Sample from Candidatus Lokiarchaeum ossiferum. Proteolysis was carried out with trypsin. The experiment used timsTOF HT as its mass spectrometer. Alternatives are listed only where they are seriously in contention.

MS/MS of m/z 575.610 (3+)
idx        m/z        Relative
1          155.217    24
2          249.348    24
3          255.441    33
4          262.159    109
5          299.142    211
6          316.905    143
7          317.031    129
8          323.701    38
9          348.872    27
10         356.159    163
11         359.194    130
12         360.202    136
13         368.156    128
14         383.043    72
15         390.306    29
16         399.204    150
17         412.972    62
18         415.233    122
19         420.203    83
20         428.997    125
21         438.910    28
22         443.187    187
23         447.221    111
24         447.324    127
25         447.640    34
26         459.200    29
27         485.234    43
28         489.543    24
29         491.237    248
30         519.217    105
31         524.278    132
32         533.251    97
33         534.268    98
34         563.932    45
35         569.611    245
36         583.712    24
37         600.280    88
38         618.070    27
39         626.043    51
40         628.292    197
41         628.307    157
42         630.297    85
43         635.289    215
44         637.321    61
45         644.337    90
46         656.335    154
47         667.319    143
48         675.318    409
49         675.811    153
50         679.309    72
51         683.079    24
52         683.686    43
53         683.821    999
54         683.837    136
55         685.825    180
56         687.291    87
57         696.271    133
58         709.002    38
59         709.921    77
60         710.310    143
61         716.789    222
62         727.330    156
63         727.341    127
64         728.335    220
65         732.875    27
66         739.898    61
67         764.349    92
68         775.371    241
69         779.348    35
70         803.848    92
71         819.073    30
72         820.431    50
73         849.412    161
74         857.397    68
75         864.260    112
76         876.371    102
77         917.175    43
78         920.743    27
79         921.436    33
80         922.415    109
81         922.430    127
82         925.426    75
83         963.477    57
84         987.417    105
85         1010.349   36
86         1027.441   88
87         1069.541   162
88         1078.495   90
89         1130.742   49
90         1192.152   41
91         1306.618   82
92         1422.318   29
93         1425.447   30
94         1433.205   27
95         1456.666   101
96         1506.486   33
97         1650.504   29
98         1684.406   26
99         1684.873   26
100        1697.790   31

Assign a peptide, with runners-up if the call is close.
- TGLSPAEFFFHAMGGR (confidence 0.99)

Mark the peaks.
359.194: b4; 420.203: y4; 491.237: y5; 569.611: prec-H2O^3; 628.292: y6; 635.289: y11^2; 656.335: b7; 675.318: y12-NH3^2; 683.821: y12^2; 727.341: y13^2; 775.371: y7; 922.430: y8